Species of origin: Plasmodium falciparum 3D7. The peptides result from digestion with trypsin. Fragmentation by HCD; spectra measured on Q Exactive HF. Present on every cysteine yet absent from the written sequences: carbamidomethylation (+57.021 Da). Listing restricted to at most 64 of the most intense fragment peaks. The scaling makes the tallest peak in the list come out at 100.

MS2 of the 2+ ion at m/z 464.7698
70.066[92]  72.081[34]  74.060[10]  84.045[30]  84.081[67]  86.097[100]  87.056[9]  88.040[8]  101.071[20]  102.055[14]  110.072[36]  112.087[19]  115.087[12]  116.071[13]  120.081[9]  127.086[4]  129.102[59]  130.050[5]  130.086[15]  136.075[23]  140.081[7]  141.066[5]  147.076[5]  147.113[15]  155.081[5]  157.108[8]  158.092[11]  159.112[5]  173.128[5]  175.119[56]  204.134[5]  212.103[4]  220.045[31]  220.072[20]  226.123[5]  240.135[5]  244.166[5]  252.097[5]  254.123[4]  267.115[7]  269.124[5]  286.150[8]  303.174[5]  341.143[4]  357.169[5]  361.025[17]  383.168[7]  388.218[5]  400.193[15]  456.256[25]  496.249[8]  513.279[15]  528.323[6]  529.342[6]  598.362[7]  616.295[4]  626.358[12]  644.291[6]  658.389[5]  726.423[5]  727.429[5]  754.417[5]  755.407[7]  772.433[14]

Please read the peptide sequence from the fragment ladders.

Precursor m/z = 464.7698, charge = 2+, neutral mass = 927.525 Da.

y fragments, read from the C-terminus, starting with one water and one proton (19.018):
y1 175.119: +156.101 = R
y2 303.174: +128.055 = Q
y4 529.342: +226.168 = a mass that would fit L/I + L/I
y5 658.389: +129.047 = E
y6 772.433: +114.044 = N
Last y ion to whole peptide (MH+): 156.10 = R

b ladder from the N-terminus, baseline proton = 1.007:
b 400.193: +399.186 = a stretch that the mass alone does not identify
b 513.279: +113.086 = L/I
b 626.358: +113.079 = L/I
b 754.417: +128.059 = Q
Step from the last b ion to MH+ less water: 156.10 = R

The sequence assigned to this spectrum is RNEILQR, and its computed mass is 927.525 Da. The ladders do not distinguish L from I.

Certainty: 0.99
Ion assignments:
imm. L/I: 86.097
y1: 175.119
imm. E-H2O: 84.045
precursor-NH3++: 456.256
imm. Q: 101.071
imm. R-NH3: 112.087
b3: 400.193
b4: 513.279
imm. E: 102.055
y6: 772.433
b5: 626.358
y1-NH3: 158.092
imm. N: 87.056
y1-H2O: 157.108
b4-NH3: 496.249
y2-NH3: 286.150
b3-NH3: 383.168
a5: 598.362
y6-NH3: 755.407
y4: 529.342
y5: 658.389
b6: 754.417
a6: 726.423
y2: 303.174
b2-NH3: 254.123